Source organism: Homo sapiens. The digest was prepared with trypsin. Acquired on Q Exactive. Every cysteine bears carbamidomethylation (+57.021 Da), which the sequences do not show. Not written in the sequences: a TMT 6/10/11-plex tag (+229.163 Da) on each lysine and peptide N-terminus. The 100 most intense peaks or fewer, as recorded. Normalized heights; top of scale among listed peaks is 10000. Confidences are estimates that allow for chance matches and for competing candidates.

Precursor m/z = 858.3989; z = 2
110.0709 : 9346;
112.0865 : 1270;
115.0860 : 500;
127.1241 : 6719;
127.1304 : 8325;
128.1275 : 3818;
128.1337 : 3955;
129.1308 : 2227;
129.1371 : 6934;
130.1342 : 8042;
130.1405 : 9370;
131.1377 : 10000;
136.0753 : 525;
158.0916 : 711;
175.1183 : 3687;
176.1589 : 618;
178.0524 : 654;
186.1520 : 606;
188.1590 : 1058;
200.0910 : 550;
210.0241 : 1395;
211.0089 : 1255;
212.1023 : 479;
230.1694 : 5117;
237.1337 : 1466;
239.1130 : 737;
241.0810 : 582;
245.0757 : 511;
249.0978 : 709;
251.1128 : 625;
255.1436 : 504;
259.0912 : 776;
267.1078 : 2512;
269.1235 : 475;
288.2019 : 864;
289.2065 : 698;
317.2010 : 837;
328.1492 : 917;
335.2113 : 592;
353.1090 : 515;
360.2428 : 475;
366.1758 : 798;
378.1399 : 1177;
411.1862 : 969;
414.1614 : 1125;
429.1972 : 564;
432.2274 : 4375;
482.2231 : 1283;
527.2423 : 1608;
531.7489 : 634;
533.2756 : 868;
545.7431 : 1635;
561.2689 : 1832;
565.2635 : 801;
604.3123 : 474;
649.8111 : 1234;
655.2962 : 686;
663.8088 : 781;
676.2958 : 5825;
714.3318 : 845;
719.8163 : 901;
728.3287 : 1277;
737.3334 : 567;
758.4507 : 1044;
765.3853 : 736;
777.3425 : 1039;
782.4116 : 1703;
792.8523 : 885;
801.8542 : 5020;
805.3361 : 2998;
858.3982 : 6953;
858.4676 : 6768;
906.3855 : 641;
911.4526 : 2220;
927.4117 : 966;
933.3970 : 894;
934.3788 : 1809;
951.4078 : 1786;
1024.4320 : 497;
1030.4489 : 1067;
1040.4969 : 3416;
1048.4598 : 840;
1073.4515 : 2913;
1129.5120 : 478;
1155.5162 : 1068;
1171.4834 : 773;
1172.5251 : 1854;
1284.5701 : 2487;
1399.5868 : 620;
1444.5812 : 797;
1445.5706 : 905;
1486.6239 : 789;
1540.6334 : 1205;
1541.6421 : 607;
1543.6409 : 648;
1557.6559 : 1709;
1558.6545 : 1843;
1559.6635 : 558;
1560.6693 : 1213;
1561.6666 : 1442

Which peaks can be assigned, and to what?
527.2423  y4
782.4116  y6
911.4526  y7
1040.4969  y8
1155.5162  y9
1284.5701  y10
1399.5868  y11
317.2010  b1
432.2274  b2
561.2689  b3
676.2958  b4
805.3361  b5
934.3788  b6
545.7431  b7^2+
663.8088  b9^2+
728.3287  b10^2+
792.8523  b11^2+
765.3853  y6-17
1073.4515  b7-17
1172.5251  b8-17
655.2962  b9-17^2+
719.8163  b10-17^2+
533.2756  a3
777.3425  a5
906.3855  a6
858.3982  p^2+
237.1337  int(VH)
239.1130  int(HE-28)
241.0810  int(EE-18)
245.0757  int(DE)
249.0978  int(HE-18)
259.0912  int(EE)
267.1078  int(HE)
366.1758  int(VHE)
110.0709  imm(H)
112.0865  imm(R-17)
230.1694  cleaved tag
127.1241  tag reporter
127.1304  tag reporter
128.1275  tag reporter
128.1337  tag reporter
129.1308  tag reporter
129.1371  tag reporter
130.1342  tag reporter
130.1405  tag reporter
131.1377  tag reporter

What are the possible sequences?
SDEDEERVHEEL
How sure: secure, 99%

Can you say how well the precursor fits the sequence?
The expected m/z is 858.3997, making the error -0.9 ppm.

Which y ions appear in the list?
y4, y6, y7, y8, y9, y10 and y11.